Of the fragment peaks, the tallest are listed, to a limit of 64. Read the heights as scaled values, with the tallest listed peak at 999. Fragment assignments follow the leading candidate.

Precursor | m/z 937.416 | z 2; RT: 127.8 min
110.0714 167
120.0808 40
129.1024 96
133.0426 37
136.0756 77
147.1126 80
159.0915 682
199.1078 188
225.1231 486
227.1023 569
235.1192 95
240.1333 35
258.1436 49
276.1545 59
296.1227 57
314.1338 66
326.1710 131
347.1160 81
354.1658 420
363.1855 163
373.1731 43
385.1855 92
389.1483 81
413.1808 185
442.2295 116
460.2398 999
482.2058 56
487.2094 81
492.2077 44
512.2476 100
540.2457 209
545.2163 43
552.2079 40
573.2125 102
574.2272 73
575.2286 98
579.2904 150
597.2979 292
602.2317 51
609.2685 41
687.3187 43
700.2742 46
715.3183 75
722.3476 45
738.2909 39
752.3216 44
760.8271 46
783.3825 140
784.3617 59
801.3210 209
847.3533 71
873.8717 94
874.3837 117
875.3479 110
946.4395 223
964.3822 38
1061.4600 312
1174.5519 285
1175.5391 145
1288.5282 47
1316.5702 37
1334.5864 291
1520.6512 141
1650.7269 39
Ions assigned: y(1) = 147.1126, y(2) = 276.1545, y(3) = 363.1855, y(4) = 460.2398, y(5) = 597.2979, y(6) = 783.3825, y(7) = 946.4395, y(8) = 1061.4600, y(9) = 1174.5519, y(10) = 1334.5864, y(11) = 1520.6512, y(11)(2+) = 760.8271, y(13)(2+) = 873.8717, b(2) = 225.1231, b(3) = 354.1658, b(4) = 540.2457, b(5) = 700.2742, y(1)-18 = 129.1024, y(2)-18 = 258.1436, y(4)-18 = 442.2295, y(5)-18 = 579.2904, y(10)-18 = 1316.5702, y(11)-17(2+) = 752.3216, a(3) = 326.1710, a(4) = 512.2476, int PE-28 = 199.1078, int PE = 227.1023, int HP = 235.1192, int PSE-18 = 296.1227, int PSE = 314.1338, int WC(+57.02) = 347.1160, int C(+57.02)LD = 389.1483, int PEW = 413.1808, int YWH = 487.2094, int C(+57.02)LDY = 552.2079, int PEWC(+57.02) = 573.2125, int WC(+57.02)LD = 575.2286, int DYWH = 602.2317, int PEWC(+57.02)LD = 801.3210, immonium H = 110.0714, immonium C(cam) = 133.0426, immonium Y = 136.0756, immonium W = 159.0915
Proposed peptides:
1. (+27.99)-VPEWC(+57.02)LDYWHPSEK (0.90)
Chemical formula: C87H116N20O25S | Calculated monoisotopic mass: 1872.8141 Da | Matched intensity: 86% | Bonds covered: 13 of 13 | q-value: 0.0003 | Protein: NADH dehydrogenase [ubiquinone] 1 beta subcomplex subunit 9 (Ndufb9, Q9CQJ8) | Position in protein: 99-112 | Taxon: Mus musculus | Residues whose order the peaks leave open: none

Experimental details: The material is from Mus musculus. Experimental condition: genotype: wild type; material: heart; extract: integral membrane fraction (carbonate-extracted); time: adult. Digestion of the proteins employed trypsin.